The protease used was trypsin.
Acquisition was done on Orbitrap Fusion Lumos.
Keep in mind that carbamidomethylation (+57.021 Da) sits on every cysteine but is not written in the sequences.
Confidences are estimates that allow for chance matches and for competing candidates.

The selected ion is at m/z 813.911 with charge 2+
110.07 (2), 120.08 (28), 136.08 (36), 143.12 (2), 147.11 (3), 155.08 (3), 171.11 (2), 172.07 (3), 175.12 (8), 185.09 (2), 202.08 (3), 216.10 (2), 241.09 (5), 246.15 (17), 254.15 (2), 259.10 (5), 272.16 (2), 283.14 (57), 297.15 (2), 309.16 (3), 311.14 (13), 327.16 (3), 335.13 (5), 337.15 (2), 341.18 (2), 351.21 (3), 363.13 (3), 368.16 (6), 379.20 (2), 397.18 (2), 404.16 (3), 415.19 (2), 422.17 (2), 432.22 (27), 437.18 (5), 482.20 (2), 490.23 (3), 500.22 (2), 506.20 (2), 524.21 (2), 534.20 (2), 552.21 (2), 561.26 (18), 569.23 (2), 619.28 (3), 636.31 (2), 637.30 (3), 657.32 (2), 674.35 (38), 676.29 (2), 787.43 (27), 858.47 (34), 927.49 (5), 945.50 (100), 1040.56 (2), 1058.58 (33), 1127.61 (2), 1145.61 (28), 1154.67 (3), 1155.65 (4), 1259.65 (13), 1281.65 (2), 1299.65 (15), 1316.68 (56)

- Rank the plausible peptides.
  FYGNSLSAILEGEAR
Certainty: 0.99

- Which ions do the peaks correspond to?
  120.08 = immonium F, 136.08 = immonium Y, 172.07 = internal-GN, 175.12 = y(1), 202.08 = internal-NS, 241.09 = internal-GNS-H2O, 246.15 = y(2), 254.15 = internal-LSA-H2O, 259.10 = internal-GNS, 272.16 = internal-LSA, 283.14 = a(2), 311.14 = b(2), 335.13 = internal-YGN, 368.16 = b(3), 415.19 = y(4)-NH3, 422.17 = internal-YGNS, 432.22 = y(4), 482.20 = b(4), 552.21 = b(5)-NH3, 561.26 = y(5), 569.23 = b(5), 657.32 = y(6)-NH3, 674.35 = y(6), 787.43 = y(7), 858.47 = y(8), 927.49 = y(9)-H2O, 945.50 = y(9), 1058.58 = y(10), 1127.61 = y(11)-H2O, 1145.61 = y(11), 1259.65 = y(12), 1299.65 = y(13)-NH3, 1316.68 = y(13)

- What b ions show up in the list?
  b2, b3, b4 and b5.